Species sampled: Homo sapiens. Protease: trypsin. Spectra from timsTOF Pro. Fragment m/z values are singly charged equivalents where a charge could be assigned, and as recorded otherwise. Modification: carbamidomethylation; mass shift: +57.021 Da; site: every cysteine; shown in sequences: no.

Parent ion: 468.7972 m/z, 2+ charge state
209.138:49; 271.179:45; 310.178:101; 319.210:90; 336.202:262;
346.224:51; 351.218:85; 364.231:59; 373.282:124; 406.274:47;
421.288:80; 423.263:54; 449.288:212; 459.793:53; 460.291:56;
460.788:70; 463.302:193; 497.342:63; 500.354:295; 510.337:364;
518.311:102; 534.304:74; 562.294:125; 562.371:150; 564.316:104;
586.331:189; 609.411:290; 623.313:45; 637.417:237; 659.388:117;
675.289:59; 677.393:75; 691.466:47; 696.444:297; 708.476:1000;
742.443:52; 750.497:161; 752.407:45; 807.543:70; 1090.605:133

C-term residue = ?
Lysine, symbol K.

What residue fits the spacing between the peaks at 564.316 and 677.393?
The residue matching the gap of 113.077 is leucine or isoleucine (L/I), residue mass 113.084.

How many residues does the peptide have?
The peptide is 8 residues long.

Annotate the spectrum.
373.28 = y3, 510.34 = y4, 609.41 = y5, 708.48 = y6, 807.54 = y7, 564.32 = b5, 677.39 = b6, 346.22 = y6-NH3²⁺, 310.18 = b3-H2O, 659.39 = b6-H2O, 459.79 = prec-H2O²⁺, 460.29 = prec-NH3²⁺, 336.20 = int(VVH), 364.23 = int(HLL), 449.29 = int(VVHL), 463.30 = int(VHLL)

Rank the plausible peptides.
EVVVHLLK, probability 99%

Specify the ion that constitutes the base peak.
The ion at m/z 708.476 is y6, corresponding to the last 6 residues (VVHLLK), charge 1+.

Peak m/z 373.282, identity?
The m/z 373.282 peak is y3, meaning the last 3 residues (LLK), charge 1+.